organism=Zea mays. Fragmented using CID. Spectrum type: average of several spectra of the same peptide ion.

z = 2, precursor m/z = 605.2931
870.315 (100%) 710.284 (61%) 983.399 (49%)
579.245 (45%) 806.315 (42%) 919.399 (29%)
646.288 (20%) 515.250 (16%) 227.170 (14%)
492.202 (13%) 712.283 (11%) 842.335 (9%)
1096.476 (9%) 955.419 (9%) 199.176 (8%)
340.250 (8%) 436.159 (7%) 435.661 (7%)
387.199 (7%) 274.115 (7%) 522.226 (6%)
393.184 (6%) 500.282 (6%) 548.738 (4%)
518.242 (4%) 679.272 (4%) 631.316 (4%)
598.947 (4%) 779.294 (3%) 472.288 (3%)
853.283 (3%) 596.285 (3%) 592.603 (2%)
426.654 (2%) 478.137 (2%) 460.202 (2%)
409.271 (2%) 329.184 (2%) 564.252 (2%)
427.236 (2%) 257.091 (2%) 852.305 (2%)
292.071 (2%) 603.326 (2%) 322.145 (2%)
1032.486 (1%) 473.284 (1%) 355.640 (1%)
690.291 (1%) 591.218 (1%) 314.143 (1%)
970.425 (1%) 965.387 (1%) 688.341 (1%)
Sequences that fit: {"LLIC[+57.0215]MGEAM[+15.9949]R": "99%"}
Modifications: carbamidomethylation on C4 and oxidation on M9 | Formula: C49H88N14O15S3 | Cleavages seen: 8 of 9 | Stretches of unproven order: M9-R10
Fragment ions:
- 199.176: a2
- 227.170: b2
- 274.115: internal IC[+57.0215]
- 292.071: internal C[+57.0215]M
- 322.145: y2
- 329.184: y3-CH4SO
- 340.250: b3
- 355.640: y6++
- 387.199: internal LIC[+57.0215]
- 393.184: y3
- 426.654: y7-H2O++
- 435.661: y7++
- 436.159: y7++ isotope
- 460.202: y8-CH4SO++
- 472.288: a4
- 473.284: a4 isotope
- 478.137: internal C[+57.0215]MGE
- 492.202: y8++
- 500.282: b4
- 515.250: y5-CH4SO
- 518.242: internal LIC[+57.0215]M
- 522.226: y4
- 548.738: y9++
- 579.245: y5
- 596.285: p-H2O++
- 603.326: a5
- 631.316: b5
- 646.288: y6-CH4SO
- 688.341: b6
- 710.284: y6
- 806.315: y7-CH4SO
- 852.305: y7-H2O
- 853.283: y7-NH3
- 870.315: y7
- 919.399: y8-CH4SO
- 965.387: y8-H2O
- 983.399: y8
- 1032.486: y9-CH4SO
- 1096.476: y9